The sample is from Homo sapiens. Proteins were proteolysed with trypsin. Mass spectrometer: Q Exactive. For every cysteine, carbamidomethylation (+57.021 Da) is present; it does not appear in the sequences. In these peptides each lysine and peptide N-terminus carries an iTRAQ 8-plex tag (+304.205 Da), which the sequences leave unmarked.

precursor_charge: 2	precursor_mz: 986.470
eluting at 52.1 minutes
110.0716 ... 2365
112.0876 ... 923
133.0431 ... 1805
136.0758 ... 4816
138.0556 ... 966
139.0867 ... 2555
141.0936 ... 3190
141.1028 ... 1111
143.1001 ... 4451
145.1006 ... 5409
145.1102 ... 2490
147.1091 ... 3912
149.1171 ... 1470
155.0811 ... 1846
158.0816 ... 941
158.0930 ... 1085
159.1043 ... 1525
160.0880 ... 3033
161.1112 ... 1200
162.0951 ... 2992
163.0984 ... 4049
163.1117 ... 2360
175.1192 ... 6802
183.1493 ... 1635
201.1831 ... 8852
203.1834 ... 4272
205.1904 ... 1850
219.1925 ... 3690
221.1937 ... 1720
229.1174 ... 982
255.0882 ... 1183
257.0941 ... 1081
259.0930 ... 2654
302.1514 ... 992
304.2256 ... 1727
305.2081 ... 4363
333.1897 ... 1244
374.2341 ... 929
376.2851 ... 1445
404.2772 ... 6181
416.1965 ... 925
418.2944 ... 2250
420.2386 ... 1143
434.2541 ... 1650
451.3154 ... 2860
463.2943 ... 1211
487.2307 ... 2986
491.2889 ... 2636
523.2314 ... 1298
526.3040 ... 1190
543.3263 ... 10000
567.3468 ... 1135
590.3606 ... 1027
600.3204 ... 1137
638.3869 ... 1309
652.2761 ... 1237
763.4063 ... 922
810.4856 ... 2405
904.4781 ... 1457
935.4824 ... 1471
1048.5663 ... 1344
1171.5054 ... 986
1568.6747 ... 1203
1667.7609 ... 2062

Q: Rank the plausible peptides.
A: {"VYAYYNLEESCTR": "99%"}

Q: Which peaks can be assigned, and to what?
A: 175.12 [y1] | 404.28 [b1] | 136.08 [Imm-Y] | 133.04 [Imm-C(cam)] | 376.29 [a1] | 638.39 [b3] | 523.23 [y4] | 652.28 [y5] | 1568.67 [y12] | 567.35 [b2] | 158.09 [y1-NH3] | 1171.51 [y9] | 112.09 [Imm-R-NH3]

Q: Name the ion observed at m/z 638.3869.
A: The ion b3 accounts for m/z 638.3869: the first 3 residues (VYA), charge 1+.